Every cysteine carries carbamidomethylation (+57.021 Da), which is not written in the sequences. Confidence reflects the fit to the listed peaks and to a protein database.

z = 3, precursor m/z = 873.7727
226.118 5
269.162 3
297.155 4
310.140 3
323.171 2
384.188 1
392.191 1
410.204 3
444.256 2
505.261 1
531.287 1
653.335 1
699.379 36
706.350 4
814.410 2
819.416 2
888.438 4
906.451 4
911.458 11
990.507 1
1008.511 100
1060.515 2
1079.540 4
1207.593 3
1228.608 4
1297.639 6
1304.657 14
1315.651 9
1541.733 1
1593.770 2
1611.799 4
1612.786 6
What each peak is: 444.256 (y4), 531.287 (y5), 699.379 (y7), 814.410 (y8), 911.458 (y9), 1008.511 (y10), 1079.540 (y11), 1207.593 (y13), 1304.657 (y14), 819.416 (b9), 906.451 (b10), 1060.515 (b12), 1228.608 (b14), 1315.651 (b15), 1611.799 (b19), 990.507 (y10-H2O), 888.438 (b10-H2O), 1297.639 (b15-H2O), 1593.770 (b19-H2O), 226.118 (int GPA), 297.155 (int PGAA), 310.140 (int PPD), 323.171 (int PGPA), 410.204 (int PGPAS)
Peptide call: AKTSTTGATSPGPASPGAAPPDPASPTAR (prob. 0.90)
Modified residues: none
Formula: C110H179N33O41
Monoisotopic mass: 2618.2936 Da
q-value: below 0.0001
Precursor neutral mass: 2618.296 Da
Residues whose order the peaks leave open: A1-T9, P11-G12, P13-A14, G17-A18, P23-A24, P26-R29

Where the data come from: Biological source: Sordaria macrospora. Conditions of this sample: strain: R19027 (wild type); genotype: wild type; genome: PRJNA391581; material: mycelium; time: 7 days; medium: BMM liquid medium; method: trypsin digestion, pH 8. The digesting enzyme was trypsin.